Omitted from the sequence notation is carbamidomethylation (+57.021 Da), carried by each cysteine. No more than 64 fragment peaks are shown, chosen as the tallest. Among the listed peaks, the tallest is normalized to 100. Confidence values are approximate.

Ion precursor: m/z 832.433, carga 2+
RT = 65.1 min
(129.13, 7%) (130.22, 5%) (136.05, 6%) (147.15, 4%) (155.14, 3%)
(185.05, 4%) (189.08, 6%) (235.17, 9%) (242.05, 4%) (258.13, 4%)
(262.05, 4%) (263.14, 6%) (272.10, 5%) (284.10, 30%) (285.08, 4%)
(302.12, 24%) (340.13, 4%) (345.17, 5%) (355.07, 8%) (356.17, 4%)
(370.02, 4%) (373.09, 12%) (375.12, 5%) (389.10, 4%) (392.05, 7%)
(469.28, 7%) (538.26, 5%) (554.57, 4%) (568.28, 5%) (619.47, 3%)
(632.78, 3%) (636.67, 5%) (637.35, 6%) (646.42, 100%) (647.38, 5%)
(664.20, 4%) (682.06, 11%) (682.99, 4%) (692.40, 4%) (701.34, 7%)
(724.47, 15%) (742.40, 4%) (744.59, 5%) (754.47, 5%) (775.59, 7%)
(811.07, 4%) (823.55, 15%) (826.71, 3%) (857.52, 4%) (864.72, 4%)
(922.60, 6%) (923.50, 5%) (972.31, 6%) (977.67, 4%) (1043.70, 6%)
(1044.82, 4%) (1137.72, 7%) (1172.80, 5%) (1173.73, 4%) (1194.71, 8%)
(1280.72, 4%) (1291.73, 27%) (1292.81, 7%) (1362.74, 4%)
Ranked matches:
1) TSLAPGSQVVGEYLDK (confidence 99%)
Share of listed intensity explained: 50%; Precursor neutral mass: 1662.851 Da; Order not shown by the fragments: T1-S2, S7-Q8, G11-E12, Y13-D15
Interpreted peaks:
mz,ion
147.15,y1+
538.26,y4+
724.47,y6+
1137.72,y10+
1194.71,y11+
1291.73,y12+
646.42,y12++
1362.74,y13+
682.06,y13++
189.08,b2+
302.12,b3+
742.40,b8+
129.13,y1-H2O+
284.10,b3-H2O+
1292.81,y12+ M+1

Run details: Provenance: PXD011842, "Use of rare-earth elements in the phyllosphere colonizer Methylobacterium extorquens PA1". The biological material was derived from Methylorubrum extorquens PA1. The sample: strain: PA1; material: bacterial cells. Proteins were proteolysed with trypsin. Data were collected with HCD fragmentation on Orbitrap Fusion. Fragment m/z values are accurate only to about 0.5.